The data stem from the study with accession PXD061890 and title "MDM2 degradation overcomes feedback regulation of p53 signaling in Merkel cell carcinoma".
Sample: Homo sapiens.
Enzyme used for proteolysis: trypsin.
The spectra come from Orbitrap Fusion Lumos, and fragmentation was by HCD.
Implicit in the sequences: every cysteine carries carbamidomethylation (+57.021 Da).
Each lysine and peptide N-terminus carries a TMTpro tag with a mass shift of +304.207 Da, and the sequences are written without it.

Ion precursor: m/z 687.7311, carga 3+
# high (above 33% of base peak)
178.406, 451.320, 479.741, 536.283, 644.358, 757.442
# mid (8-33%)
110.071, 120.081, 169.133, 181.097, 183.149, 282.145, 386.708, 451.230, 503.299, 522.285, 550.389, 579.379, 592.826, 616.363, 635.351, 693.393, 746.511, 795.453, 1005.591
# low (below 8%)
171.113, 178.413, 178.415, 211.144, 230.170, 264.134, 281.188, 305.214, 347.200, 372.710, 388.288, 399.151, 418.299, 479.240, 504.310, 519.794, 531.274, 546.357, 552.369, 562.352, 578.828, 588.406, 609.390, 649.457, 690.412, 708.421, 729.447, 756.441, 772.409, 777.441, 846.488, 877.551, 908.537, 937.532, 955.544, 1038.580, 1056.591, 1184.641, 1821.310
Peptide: QAMHEGLLMPVVK
Confidence: 99%
Competing matches: -
PTMs: only the fixed ones
Formula: C80[13C]14H159N19[15N]4O23S2
Monoisotopic mass: 2060.1772 Da
Precursor mass error: -2.8 ppm
Backbone bonds with an ion: 11 of 12
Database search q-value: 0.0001
Organism: Homo sapiens
Neutral mass: 2060.171 Da
Fragment assignments: y1 (451.320) | y2 (550.389) | y3 (649.457) | y4 (746.511) | y5 (877.551) | b2 (504.310) | b3 (635.351) | b4 (772.409) | b4^2 (386.708) | b5^2 (451.230) | b6^2 (479.741) | b7^2 (536.283) | b8 (1184.641) | b8^2 (592.826) | Imm-H (110.071) | whole tag (305.214)